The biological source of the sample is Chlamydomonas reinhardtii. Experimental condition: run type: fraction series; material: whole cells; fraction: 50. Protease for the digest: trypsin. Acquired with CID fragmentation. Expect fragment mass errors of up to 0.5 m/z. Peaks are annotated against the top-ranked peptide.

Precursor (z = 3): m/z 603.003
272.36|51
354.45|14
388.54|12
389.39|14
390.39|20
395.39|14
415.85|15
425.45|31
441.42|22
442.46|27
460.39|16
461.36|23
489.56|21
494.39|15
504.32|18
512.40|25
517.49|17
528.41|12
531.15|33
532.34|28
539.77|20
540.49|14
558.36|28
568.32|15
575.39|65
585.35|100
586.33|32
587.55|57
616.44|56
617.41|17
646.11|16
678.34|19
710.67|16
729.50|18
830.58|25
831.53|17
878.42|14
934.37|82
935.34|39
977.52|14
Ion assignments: [(587.55, "b12-18^2"), (616.44, "y6"), (830.58, "y8"), (489.56, "b10^2"), (539.77, "b11^2"), (678.34, "b7"), (729.50, "y7"), (831.53, "y8 isotope"), (617.41, "y6 isotope"), (517.49, "y5"), (710.67, "b14^2"), (646.11, "b13^2"), (415.85, "y8^2"), (878.42, "b9"), (977.52, "b10"), (388.54, "y4")]
Assignment: AGILAHDEAVTIVEGLAK 90%
Elemental formula: C80H135N21O26 | Theoretical neutral mass: 1805.9887 Da | Share of listed intensity explained: 33% | Bond coverage: 7 of 17 | Residues the ladder does not order: A1-D7, E8-A9, G15-K18